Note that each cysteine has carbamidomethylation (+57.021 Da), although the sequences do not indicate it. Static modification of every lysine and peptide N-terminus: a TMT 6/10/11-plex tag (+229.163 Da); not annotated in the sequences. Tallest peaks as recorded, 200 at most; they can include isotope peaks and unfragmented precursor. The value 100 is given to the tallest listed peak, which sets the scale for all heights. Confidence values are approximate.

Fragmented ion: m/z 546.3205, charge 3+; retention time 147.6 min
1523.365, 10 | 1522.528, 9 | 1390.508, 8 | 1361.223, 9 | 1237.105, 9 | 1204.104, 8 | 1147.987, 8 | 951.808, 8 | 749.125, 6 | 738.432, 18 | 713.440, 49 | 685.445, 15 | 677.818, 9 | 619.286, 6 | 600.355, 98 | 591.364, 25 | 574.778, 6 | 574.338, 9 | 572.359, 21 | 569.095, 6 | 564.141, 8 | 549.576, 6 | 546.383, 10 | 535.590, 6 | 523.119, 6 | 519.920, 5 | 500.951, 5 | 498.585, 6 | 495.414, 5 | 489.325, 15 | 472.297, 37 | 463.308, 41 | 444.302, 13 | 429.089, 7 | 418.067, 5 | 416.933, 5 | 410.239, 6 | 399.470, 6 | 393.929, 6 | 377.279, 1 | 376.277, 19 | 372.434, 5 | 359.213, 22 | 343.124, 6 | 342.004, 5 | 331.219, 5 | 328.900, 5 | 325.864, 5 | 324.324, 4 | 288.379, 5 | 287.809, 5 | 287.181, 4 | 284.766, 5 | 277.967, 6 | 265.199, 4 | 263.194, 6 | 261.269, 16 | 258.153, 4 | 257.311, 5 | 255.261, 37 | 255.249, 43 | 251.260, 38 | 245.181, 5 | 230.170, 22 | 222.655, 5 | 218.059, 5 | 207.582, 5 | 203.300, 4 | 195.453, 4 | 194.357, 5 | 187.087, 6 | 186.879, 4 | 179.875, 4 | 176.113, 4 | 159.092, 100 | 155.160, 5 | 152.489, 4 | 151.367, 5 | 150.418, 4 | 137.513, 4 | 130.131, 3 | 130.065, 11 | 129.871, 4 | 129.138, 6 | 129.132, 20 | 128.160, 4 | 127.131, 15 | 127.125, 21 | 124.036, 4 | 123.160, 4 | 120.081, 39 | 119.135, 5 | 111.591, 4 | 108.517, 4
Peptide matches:
- EIQLWFQSK (0.99)
PTMs: only the fixed ones
Chemical formula: C72[13C]8H123N15[15N]2O19
Theoretical neutral mass: 1635.9390 Da
Error: +0.4 ppm
Matched intensity: 54%
Bonds covered: 8 of 8
Protein match: Nucleoside diphosphate kinase (A0A3Q2DTG4)
Protein positions: 173-181
Taxon: Cyprinodon variegatus
Order taken from the database: none
What each peak is:
376.277: y1
463.308: y2
591.364: y3
738.432: y4
359.213: b1
472.297: b2
600.355: b3
713.440: b4
574.338: y3-NH3
287.181: y3-H2O²⁺
331.219: a1
444.302: a2
572.359: a3
685.445: a4
120.081: Imm-F
159.092: Imm-W
230.170: intact tag
127.125: reporter ion
127.131: reporter ion
129.132: reporter ion
129.138: reporter ion
130.131: reporter ion
377.279: y1 13C

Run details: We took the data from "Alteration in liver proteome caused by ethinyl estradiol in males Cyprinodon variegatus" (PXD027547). Organism: Cyprinodon variegatus. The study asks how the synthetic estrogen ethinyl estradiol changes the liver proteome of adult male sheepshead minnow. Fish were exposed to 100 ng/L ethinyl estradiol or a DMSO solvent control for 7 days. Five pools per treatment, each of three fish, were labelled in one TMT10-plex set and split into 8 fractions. The protein sample was treated with trypsin for digestion. Measured on LTQ Orbitrap Elite.